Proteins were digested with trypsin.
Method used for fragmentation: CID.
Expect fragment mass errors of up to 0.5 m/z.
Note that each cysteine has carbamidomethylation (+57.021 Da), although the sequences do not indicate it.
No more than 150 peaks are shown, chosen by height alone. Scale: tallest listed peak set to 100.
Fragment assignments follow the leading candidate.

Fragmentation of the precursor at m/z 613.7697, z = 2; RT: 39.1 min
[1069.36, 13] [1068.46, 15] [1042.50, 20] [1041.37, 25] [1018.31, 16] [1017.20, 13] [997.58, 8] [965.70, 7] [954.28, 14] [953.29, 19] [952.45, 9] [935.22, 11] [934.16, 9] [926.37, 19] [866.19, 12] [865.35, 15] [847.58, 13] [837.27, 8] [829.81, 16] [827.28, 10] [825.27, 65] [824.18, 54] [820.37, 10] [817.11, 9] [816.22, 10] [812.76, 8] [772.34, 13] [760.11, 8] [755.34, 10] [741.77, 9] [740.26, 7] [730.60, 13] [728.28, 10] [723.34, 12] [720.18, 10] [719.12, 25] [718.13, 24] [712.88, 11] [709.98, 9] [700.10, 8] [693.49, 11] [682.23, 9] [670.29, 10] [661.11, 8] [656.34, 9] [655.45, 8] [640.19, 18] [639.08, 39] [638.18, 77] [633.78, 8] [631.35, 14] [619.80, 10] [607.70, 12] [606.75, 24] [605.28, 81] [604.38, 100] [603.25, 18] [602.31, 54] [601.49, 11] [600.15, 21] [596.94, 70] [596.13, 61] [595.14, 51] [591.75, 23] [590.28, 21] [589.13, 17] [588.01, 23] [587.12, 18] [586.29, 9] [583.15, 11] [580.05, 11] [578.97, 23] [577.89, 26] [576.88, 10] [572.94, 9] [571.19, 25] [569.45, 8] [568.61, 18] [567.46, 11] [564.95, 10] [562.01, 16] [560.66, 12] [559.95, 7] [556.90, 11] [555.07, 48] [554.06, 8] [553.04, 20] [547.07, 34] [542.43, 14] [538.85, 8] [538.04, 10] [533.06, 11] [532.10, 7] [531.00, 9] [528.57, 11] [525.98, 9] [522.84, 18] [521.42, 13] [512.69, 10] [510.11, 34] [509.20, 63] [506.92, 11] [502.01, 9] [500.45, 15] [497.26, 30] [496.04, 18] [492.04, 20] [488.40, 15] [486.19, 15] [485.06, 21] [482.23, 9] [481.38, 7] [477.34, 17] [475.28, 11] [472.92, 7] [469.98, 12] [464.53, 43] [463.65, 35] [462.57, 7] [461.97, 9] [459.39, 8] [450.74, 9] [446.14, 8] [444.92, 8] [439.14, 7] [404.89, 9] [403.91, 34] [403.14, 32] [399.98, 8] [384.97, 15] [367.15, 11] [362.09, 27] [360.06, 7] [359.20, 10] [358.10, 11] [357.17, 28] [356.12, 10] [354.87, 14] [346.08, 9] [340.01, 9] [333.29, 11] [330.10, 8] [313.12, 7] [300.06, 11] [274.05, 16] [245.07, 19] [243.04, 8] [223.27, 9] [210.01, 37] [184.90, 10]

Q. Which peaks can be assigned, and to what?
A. 362.09 [y3 +NTK], 509.20 [y4 +F], 638.18 [y5 +E], 824.18 [y6 +W], 953.29 [y7 +E], 1068.46 [y8 +D], 274.05 [b3 +TGD], 403.14 [b4 +E], 718.13 [b6 +WE], 837.27 [a7], 604.38 [prec-H2O²⁺], 639.08 [y5 iso1], 954.28 [y7 iso1], 1069.36 [y8 iso1]

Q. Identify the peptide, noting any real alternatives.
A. TGDEWEFNTK
P(correct): 99%

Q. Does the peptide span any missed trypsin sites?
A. None were missed.

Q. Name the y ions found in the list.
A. y3, y4, y5, y6, y7 and y8.

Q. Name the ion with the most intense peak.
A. m/z 604.38 represents prec-H2O²⁺, namely the whole peptide after loss of water.

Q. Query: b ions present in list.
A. b3, b4 and b6.